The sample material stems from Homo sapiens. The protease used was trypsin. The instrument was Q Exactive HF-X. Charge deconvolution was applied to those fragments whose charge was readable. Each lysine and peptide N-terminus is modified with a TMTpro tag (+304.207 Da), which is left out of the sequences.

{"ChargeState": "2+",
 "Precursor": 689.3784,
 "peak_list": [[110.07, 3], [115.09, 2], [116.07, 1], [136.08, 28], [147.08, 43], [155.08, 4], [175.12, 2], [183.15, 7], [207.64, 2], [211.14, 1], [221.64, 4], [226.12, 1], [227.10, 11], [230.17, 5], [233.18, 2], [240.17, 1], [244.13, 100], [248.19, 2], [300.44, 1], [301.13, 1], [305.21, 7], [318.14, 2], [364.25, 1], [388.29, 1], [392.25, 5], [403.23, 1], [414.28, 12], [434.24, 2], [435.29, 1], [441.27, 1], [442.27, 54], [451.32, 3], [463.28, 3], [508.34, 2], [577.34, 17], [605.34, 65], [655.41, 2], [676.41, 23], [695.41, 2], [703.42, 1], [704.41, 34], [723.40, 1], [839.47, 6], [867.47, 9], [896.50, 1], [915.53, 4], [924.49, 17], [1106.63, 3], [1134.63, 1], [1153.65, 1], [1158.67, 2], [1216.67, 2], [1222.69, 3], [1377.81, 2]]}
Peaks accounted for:
110.07: imm(H)
136.08: imm(Y)
147.08: y1+
155.08: int. GP
183.15: int. PL-CO
211.14: int. PL
226.12: y2-H2O+
227.10: y2-NH3+
244.13: y2+
305.21: tag ion
318.14: int. YGP
414.28: a1+
434.24: b4++
442.27: b1+
577.34: a2+
605.34: b2+
676.41: a3+
704.41: b3+
839.47: a4+
867.47: b4+
896.50: a5+
924.49: b5+
1106.63: a7+
1134.63: b7+
Assignment: HYVYGPLPQ [99%]
Molecular formula: C60[13C]7H97N13[15N]2O16
Precursor mass error: +0.7 ppm
Intensity explained: 88%
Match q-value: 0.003
Protein: Cytochrome c oxidase subunit 4 isoform 1, mitochondrial (COX4I1, P13073)
Cleavage: one end was not made by the enzyme